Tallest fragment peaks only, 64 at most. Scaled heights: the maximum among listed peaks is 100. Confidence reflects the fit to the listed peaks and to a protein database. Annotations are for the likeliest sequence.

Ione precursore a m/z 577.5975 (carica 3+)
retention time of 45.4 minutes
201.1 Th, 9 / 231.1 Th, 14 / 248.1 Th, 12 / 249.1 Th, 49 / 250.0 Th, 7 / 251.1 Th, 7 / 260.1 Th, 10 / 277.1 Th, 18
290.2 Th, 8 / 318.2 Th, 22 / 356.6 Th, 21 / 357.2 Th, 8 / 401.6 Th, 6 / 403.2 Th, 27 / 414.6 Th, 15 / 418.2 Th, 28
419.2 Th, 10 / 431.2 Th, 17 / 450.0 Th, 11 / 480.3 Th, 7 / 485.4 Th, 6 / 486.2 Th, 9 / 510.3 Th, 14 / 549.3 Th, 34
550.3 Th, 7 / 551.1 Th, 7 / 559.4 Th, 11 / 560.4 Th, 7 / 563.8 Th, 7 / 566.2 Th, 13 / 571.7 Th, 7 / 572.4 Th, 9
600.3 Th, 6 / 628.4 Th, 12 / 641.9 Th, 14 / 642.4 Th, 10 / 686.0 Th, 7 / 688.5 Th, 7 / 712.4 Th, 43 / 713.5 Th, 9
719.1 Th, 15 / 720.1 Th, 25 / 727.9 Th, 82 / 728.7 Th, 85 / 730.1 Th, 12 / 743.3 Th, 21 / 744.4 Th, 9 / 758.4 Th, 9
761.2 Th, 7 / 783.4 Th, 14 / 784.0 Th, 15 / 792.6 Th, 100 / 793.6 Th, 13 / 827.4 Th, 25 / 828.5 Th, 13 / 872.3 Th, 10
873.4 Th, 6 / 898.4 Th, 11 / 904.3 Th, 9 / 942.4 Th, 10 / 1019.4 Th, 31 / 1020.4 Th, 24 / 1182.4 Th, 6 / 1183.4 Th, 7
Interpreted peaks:
249.1	a2
277.1	b2
290.2	y2
418.2	y3
419.2	y3 iso1
431.2	b4-H2O
450.0	y7++
510.3	b9++
549.3	y4
550.3	y4 iso1
563.8	y9++
571.7	precursor-H2O+++
641.9	y10++
712.4	y5
713.5	y5 iso1
720.1	b6
727.9	y12++
792.6	y13++
827.4	y6
828.5	y6 iso1
898.4	y7
904.3	b8
1019.4	b9
1020.4	b9 iso1
1182.4	b10
First choice: FEGDRDLADYMKDR
Chance of being right: 0.99
Mods: none | Formula: C73H111N21O26S | Share of listed intensity explained: 55% | Bonds covered: 11 of 13 | Stretches of unproven order: G3-D4, D13-R14

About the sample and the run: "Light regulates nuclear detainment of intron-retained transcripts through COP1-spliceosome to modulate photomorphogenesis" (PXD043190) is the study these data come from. The biological source of the sample is Arabidopsis thaliana. Sample details: genotype: DCS5 overexpression (YFP tag); treatment: immunoprecipitation bait DCS5 (YFP tag). Protease for the digest: trypsin. Peptides were fragmented with HCD and the spectra were recorded on Orbitrap Fusion. Fragment tolerance: 0.5 m/z.